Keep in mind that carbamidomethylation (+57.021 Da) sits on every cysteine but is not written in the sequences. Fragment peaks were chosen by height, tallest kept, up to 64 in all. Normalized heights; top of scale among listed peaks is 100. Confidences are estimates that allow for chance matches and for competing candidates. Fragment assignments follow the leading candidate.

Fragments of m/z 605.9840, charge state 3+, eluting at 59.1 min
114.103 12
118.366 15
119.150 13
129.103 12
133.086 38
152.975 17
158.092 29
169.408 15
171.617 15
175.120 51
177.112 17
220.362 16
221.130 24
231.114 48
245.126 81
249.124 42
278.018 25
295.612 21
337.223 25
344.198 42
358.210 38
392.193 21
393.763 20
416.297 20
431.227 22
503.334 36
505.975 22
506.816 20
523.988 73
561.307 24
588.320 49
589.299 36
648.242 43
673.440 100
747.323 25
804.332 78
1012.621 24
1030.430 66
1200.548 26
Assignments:
m/z 158.09: y1-NH3+
m/z 175.12: y1+
m/z 337.22: y6++
m/z 393.76: y7++
m/z 416.30: y3+
m/z 503.33: y4+
m/z 506.82: y9++
m/z 648.24: b5+
m/z 673.44: y6+
m/z 747.32: b6+
m/z 804.33: b7+
m/z 1012.62: y9+
m/z 1030.43: b9+
m/z 1200.55: b11+
Ranking:
1. SRDECVGPELGLSLKR (prob. 99%)
Mods: only the fixed ones
Formula: C75H130N24O26S
Calculated monoisotopic mass: 1814.9309 Da
Matched intensity: 43%
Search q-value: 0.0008

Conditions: The origin of the sample is Arabidopsis thaliana. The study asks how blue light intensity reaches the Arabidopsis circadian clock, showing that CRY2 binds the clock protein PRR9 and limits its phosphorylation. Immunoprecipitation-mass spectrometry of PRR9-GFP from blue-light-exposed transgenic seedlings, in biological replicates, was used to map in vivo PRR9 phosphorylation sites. The sample: genotype: PRR9:PRR9-GFP transgenic; material: seedlings; treatment: blue light 40 µmol m-2 s-1; time: 5 h blue light from ZT0 (ZT5); medium: MS medium with 3% sucrose; extract: GFP-Trap immunoprecipitation of PRR9-GFP, on-bead trypsin digest. The digesting enzyme was trypsin. How were the spectra acquired? On Orbitrap Fusion Lumos, using HCD.